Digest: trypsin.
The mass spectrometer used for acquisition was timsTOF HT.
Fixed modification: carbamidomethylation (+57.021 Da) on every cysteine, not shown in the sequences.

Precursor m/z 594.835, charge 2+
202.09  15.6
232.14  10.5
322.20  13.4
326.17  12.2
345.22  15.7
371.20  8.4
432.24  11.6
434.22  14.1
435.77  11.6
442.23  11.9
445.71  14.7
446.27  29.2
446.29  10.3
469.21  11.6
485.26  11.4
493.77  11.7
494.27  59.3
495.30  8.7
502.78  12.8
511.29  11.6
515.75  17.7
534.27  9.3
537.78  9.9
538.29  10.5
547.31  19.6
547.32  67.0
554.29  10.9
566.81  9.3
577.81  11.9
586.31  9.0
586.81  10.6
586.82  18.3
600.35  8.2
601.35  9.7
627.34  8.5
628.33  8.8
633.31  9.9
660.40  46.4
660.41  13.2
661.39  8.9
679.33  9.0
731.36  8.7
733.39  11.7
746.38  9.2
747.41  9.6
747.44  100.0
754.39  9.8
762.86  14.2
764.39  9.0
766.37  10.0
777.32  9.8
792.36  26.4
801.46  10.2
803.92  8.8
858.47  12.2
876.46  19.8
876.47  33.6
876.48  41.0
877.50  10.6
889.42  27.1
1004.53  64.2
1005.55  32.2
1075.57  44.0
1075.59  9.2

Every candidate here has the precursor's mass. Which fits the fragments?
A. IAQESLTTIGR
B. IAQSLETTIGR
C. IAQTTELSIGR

A, that is, IAQESLTTIGR. In terms of matched b and y ions, the counts are 12 for A, 9 for B and 7 for C.

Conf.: 0.99
Fragment annotation:
- y2, 232.14
- y3, 345.22
- b4, 442.23
- y4, 446.27
- y9-H2O^2, 493.77
- y9^2, 502.78
- y10^2, 538.29
- y5, 547.32
- p-NH3^2, 586.31
- y6, 660.40
- y7, 747.44
- y8-H2O, 858.47
- y8, 876.48
- y9, 1004.53
- y10, 1075.57